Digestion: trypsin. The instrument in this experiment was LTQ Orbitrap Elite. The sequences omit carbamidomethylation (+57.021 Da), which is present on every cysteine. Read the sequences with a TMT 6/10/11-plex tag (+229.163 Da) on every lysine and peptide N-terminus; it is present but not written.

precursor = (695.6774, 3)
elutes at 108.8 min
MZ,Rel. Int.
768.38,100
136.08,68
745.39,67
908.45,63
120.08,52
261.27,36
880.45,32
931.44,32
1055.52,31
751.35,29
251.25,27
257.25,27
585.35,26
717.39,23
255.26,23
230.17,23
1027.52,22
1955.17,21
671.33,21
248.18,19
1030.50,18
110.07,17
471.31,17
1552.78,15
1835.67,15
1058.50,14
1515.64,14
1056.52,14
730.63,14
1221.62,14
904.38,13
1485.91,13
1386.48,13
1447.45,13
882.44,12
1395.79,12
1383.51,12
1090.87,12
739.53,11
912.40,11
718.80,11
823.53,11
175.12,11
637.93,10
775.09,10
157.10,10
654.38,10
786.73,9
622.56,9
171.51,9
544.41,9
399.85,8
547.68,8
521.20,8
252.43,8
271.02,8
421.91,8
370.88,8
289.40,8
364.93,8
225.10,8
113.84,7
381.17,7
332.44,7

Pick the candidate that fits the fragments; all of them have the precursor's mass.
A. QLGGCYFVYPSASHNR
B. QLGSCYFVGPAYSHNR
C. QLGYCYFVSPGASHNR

A, i.e. QLGGCYFVYPSASHNR. Matches (b and y ions) = 10 for A, 2 for B and 2 for C.

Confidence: high, 99%
Matched peaks:
H immonium	110.07
F immonium	120.08
Y immonium	136.08
y1	175.12
internal-SH	225.10
tag ion	230.17
b2	471.31
b4	585.35
y6	671.33
a5	717.39
b5	745.39
y7-NH3	751.35
y7	768.38
a6	880.45
b6	908.45
y8	931.44
a7	1027.52
y9	1030.50
b7	1055.52